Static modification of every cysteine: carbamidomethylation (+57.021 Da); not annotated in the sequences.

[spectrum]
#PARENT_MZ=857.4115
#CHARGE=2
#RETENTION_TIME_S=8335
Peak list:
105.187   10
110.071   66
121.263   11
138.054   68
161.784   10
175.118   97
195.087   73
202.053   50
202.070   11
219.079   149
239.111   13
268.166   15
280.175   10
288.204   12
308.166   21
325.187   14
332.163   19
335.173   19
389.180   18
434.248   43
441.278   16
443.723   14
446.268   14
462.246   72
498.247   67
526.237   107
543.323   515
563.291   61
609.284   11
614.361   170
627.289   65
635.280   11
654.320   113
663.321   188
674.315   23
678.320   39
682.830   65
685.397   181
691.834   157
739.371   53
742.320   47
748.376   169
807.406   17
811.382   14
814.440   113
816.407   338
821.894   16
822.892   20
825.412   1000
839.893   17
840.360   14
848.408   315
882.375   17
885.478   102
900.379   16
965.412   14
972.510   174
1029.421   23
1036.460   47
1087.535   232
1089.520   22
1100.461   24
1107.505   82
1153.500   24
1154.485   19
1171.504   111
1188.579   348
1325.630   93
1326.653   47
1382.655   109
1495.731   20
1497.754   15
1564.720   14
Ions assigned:
175.118 y1
288.204 y2
446.268 y4
543.323 y5
614.361 y6
685.397 y7
814.440 y8
885.478 y9
972.510 y10
1087.535 y11
1188.579 y12
1325.630 y13
663.321 y13 2+
1382.655 y14
691.834 y14 2+
1495.731 y15
748.376 y15 2+
821.894 y16 2+
219.079 b2
332.163 b3
389.180 b4
526.237 b5
627.289 b6
742.320 b7
900.379 b9
1029.421 b10
1100.461 b11
1171.504 b12
654.320 y13-H2O 2+
682.830 y14-H2O 2+
739.371 y15-H2O 2+
268.166 b3-CH4SO
325.187 b4-CH4SO
462.246 b5-CH4SO
563.291 b6-CH4SO
609.284 b6-H2O
678.320 b7-CH4SO
882.375 b9-H2O
1036.460 b11-CH4SO
1107.505 b12-CH4SO
1153.500 b12-H2O
498.247 a5
825.412 precursor-CH4SO 2+
848.408 precursor-H2O 2+
195.087 internal-GH
239.111 internal-HT
110.071 immonium H
Plausible peptides:
1. AM[+15.9949]IGHTDSAEAAPGTIR, 0.99
Precursor mass error: -3.9 ppm
Explained intensity: 86%
From protein: Nucleoside diphosphate kinase, mitochondrial (NME4, O00746)
Organism: Homo sapiens
Stretches of unproven order: G14-T15

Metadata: The sample under study is from Homo sapiens. Sample details: extract: multidrug inhibitor bead kinase enrichment; method: 2 m monolithic silica-C18 column, Q Exactive. Digestion enzyme: trypsin. Precursors were fragmented using HCD.